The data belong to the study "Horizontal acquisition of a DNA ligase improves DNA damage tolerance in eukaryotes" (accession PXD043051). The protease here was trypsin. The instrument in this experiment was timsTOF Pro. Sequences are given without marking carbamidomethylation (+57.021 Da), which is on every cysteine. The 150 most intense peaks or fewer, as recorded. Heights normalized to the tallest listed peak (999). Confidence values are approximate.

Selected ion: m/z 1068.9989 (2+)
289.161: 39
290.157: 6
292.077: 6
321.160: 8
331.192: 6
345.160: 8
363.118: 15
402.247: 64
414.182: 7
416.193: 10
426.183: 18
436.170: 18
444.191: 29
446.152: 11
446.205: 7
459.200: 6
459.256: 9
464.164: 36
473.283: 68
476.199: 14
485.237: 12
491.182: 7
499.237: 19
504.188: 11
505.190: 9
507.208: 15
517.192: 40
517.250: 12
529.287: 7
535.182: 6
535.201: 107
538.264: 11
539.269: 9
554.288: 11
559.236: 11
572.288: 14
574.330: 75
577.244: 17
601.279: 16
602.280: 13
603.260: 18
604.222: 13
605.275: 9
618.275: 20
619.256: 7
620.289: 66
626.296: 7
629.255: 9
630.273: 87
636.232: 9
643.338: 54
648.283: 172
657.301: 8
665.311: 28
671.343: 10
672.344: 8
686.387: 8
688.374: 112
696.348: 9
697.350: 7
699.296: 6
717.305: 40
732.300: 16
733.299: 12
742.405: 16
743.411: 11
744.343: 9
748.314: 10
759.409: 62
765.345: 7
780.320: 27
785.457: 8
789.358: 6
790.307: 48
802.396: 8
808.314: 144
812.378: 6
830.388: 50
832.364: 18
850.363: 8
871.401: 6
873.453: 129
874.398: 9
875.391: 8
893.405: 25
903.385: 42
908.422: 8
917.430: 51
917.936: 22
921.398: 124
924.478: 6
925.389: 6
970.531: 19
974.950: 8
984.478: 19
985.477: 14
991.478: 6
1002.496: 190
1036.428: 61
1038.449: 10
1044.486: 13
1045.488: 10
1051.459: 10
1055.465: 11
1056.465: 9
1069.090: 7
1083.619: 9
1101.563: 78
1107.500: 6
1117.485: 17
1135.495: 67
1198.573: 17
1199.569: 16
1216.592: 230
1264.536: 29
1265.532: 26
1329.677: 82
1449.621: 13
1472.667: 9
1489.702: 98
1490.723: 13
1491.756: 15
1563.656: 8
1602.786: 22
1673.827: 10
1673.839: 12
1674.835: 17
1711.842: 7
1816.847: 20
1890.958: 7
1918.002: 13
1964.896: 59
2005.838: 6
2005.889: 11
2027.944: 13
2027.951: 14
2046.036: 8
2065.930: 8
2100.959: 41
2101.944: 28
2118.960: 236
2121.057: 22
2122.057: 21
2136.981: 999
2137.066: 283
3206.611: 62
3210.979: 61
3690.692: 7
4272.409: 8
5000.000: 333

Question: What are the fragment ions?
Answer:
precursor: 2136.981
y11: 1216.592
y9: 1002.496
b6: 648.283
b7: 808.314
y8: 873.453
b8: 921.398
y6: 688.374
b5: 535.201
y13: 1489.702
b6-H2O: 630.273
y12: 1329.677
y10: 1101.563
y5: 574.330
y4: 473.283
b10: 1135.495
a6: 620.289
y3: 402.247
y7: 759.409
b9: 1036.428
y17: 1964.896
y16++: 917.430
b7-H2O: 790.307
b8-H2O: 903.385
b5-H2O: 517.192
y2: 289.161
b4: 464.164
b11: 1264.536
a7: 780.320
b11 isotope: 1265.532
a8: 893.405
y14: 1602.786
y16++ isotope: 917.936
y16-NH3: 1816.847
y9-H2O: 984.478
a4: 436.170
y11-H2O: 1198.573
y15 isotope: 1674.835
b10-H2O: 1117.485
y11-H2O isotope: 1199.569
a5: 507.208
MCA internal: 363.118
y9-H2O isotope: 985.477
MCAL internal: 476.199
b13: 1449.621
y15: 1673.839
b4-H2O: 446.152
y6-NH3: 671.343
y13-NH3: 1472.667
CALC internal: 505.190
CAL internal: 345.160
y18: 2065.930
y6-NH3 isotope: 672.344
b14: 1563.656
y16-H2O++: 908.422
MC internal: 292.077
a10: 1107.500

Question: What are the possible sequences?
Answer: ATMCALCIDVENANTALNR [confident]

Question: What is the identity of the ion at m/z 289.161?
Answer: It is y2 at m/z 289.161: the last 2 residues (NR), charge 1+.

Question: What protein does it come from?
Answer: Uncharacterized protein (IZO911_LOCUS24780, A0A814NGK9, Adineta steineri), residues 206 to 224; the same sequence is also encoded elsewhere (other genes: 4).

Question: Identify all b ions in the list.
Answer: b4, b5, b6, b7, b8, b9, b10, b11, b13 and b14.

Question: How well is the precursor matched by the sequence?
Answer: m/z (calc) = 1068.9954; error = +3.3 ppm.